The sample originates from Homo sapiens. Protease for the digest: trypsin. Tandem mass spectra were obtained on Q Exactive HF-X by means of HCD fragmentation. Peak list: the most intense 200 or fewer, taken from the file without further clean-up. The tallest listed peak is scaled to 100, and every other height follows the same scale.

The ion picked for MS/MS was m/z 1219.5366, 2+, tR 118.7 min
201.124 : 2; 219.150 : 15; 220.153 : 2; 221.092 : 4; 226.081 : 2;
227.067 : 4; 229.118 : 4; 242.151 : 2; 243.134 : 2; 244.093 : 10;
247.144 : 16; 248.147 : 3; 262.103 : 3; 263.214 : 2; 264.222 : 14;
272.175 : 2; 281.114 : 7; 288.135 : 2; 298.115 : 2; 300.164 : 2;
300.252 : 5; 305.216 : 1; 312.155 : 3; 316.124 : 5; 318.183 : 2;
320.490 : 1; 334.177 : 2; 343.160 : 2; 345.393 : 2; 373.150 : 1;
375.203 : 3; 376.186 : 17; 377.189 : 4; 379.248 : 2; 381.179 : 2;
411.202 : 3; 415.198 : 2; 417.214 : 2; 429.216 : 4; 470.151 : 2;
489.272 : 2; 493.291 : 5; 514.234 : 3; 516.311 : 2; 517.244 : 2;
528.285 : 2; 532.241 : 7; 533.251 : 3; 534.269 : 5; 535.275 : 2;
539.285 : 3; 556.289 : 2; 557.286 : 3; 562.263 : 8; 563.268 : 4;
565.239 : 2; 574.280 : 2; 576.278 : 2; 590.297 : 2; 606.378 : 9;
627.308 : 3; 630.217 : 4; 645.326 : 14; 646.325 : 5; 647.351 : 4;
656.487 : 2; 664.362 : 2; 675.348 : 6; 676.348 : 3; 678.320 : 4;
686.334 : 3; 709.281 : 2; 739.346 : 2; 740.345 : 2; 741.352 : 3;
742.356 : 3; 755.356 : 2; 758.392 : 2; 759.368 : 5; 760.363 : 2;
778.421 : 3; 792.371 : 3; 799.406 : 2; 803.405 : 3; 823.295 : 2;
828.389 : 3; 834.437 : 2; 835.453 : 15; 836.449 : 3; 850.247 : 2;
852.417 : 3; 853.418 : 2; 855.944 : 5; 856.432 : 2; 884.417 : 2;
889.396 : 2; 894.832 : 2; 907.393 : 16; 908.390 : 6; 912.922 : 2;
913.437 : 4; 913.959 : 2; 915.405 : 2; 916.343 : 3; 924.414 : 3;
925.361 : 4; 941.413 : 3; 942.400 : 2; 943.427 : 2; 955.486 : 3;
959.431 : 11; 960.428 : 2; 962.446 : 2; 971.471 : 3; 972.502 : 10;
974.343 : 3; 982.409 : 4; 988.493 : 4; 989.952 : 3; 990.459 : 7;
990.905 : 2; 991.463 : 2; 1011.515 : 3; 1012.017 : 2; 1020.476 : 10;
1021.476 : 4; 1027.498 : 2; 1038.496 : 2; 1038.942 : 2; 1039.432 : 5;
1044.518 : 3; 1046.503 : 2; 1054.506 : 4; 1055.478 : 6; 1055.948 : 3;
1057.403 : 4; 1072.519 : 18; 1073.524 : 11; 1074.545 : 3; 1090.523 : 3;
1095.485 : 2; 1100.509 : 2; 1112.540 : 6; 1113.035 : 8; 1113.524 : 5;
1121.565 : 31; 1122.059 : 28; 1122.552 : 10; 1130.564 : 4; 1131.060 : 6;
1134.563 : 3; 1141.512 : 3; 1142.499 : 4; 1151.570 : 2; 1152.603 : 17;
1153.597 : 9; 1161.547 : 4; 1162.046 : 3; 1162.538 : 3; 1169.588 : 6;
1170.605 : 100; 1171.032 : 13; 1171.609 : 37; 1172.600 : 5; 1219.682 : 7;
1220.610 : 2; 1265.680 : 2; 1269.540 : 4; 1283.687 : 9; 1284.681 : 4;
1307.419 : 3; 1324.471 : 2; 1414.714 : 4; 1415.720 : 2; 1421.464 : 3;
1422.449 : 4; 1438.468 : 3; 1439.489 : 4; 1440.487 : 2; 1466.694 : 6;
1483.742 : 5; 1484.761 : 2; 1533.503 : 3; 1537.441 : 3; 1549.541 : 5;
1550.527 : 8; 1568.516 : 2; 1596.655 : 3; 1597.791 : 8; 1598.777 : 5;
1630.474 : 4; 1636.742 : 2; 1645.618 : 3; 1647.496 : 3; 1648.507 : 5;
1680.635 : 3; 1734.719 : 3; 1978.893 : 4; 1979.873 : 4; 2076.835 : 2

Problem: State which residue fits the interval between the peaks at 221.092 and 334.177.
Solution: A gap of 113.085 fits leucine or isoleucine (L/I), residue mass 113.084.

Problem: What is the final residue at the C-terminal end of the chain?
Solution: Lysine, written K.

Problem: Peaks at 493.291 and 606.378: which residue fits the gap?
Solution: The residue mass of leucine or isoleucine (L/I) is 113.084, which matches the gap of 113.087.

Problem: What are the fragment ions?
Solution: [(264.22, "y_2 +IK[Label:2H(4)]"), (379.25, "y_3 +D"), (493.29, "y_4 +N"), (606.38, "y_5 +I"), (778.42, "y_7 +GD"), (835.45, "y_8 +G"), (972.50, "y_9 +H"), (1170.61, "y_11 +PT"), (1283.69, "y_12 +I"), (1414.71, "y_13 +M"), (962.45, "y_17 2+"), (221.09, "b_2 +GY"), (334.18, "b_3 +L"), (630.22, "b_5 +T[Phospho]D"), (955.49, "y_9-NH3"), (1152.60, "y_11-H2O"), (1265.68, "y_12-H2O"), (1483.74, "y_14-H3PO4"), (1597.79, "y_15-H3PO4"), (799.41, "y_15-H3PO4 2+"), (855.94, "y_16-H3PO4 2+"), (417.21, "b_4-H3PO4"), (532.24, "b_5-H3PO4"), (645.33, "b_6-H3PO4"), (759.37, "b_7-H3PO4"), (1057.40, "b_9-H3PO4"), (1734.72, "b_16-H3PO4"), (924.41, "b_17-H3PO4 2+"), (1038.94, "b_19-H3PO4 2+"), (1095.49, "b_20-H3PO4 2+"), (343.16, "int(DLN)"), (565.24, "int(PTHGGD)"), (646.33, "b_6-H3PO4 isotope"), (836.45, "y_8 isotope"), (1153.60, "y_11-H2O isotope"), (1171.61, "y_11 isotope"), (1284.68, "y_12 isotope"), (1415.72, "y_13 isotope")]

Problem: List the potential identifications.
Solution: GYLT[Phospho]DLNS[Phospho]MIPTHGGDINDIK[Label:2H(4)], 99%

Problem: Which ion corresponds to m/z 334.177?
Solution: Assignment for m/z 334.177: b_3, i.e. the first 3 residues (GYL), charge 1+.

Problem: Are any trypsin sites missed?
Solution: No, none.